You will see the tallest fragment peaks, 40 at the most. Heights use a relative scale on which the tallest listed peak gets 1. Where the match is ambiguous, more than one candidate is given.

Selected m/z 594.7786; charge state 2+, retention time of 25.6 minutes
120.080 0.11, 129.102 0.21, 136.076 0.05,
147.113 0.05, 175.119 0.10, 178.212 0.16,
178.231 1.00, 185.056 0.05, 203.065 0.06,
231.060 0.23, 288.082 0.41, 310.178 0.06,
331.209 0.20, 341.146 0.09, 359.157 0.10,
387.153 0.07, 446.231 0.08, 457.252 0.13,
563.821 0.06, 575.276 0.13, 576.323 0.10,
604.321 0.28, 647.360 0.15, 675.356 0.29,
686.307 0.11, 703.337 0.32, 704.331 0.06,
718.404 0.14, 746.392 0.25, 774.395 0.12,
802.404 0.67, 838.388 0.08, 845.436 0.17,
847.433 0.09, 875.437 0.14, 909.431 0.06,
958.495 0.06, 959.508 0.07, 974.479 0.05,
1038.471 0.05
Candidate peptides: {"DDGVVQEN(+0.98)GVR": 0.99}
Formula: C47H77N15O21 | Monoisotopic mass: 1187.5418 Da | Precursor error: +0.7 ppm | Explained intensity: 38% | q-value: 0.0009
Peak annotations: y1 (175.12), a2 (203.07), b2 (231.06), b3 (288.08), y3 (331.21), a4 (359.16), b4 (387.15), y4 (446.23), y5 (575.28), y6-17 (686.31), y6 (703.34), y7 (802.40), y9 (958.50)

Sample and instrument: Organism(s): Arabidopsis thaliana. Co-immunoprecipitation of epitope-tagged ASF1 from young inflorescences; urea digestion with Lys-C and trypsin; C18 desalting; 140 min nano-LC gradient on an in-house ReproSil C18 column; Orbitrap Fusion/Lumos MS/MS. Digestion enzyme: trypsin. The method of fragmentation was HCD.